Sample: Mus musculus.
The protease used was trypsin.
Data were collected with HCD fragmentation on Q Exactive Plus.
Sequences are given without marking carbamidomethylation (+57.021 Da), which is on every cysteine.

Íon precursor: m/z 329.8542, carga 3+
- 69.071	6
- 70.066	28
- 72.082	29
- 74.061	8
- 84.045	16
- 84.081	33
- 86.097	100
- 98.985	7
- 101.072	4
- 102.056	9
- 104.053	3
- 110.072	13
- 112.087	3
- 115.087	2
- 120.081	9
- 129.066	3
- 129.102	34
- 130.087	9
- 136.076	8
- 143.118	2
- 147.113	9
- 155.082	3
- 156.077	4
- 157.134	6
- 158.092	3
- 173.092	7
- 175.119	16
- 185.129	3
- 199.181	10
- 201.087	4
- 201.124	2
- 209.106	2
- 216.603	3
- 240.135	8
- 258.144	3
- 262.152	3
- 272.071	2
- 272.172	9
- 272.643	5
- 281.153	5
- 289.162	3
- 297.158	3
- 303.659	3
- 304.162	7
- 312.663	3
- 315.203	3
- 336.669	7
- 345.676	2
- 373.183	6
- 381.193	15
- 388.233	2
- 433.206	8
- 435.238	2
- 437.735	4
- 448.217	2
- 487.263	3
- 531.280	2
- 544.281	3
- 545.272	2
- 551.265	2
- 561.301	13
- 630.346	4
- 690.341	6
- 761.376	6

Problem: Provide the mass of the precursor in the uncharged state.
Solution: It comes to 986.541 Da, via (m/z − 1.00728) × 3.

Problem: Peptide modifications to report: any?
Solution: None to report.

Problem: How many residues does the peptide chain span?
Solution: 8 residues long.

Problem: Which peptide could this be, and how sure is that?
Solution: IIAEKEER
Est. probability: 99%

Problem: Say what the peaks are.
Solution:
m/z 84.045: immonium E-18
m/z 84.081: immonium K-17
m/z 86.097: immonium L/I
m/z 102.056: immonium E
m/z 112.087: immonium R-17
m/z 158.092: y1-17
m/z 175.119: y1
m/z 199.181: a2
m/z 272.643: y4-17(2+)
m/z 281.153: y4(2+)
m/z 304.162: y2
m/z 336.669: y5-18(2+)
m/z 345.676: y5(2+)
m/z 381.193: y6(2+)
m/z 433.206: y3
m/z 437.735: y7(2+)
m/z 561.301: y4
m/z 690.341: y5
m/z 761.376: y6

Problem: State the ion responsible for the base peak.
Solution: m/z 86.097 corresponds to immonium L/I, i.e. the immonium ion of leucine or isoleucine.